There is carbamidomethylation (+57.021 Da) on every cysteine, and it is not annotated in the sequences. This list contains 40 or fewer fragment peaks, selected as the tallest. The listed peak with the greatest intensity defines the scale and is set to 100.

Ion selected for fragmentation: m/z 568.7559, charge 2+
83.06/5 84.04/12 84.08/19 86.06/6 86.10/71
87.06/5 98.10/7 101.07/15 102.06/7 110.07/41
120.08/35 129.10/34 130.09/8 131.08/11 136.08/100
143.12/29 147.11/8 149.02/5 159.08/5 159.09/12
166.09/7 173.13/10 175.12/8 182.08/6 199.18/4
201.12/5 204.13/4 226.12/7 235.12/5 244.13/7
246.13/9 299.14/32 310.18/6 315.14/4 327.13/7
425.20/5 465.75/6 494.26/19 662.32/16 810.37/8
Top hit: YYAGWADKY
Reliability: toss-up, 60%
Other candidates: none in contention
Peaks accounted for:
imm. K-17: 84.08
imm. Y: 136.08
imm. W: 159.09
y1: 182.08
a2: 299.14
y2: 310.18
b2: 327.13
y3: 425.20
y7: 810.37

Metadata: Sample conditions: material: lung. Cleavage enzyme: trypsin. MS/MS fragmentation: HCD.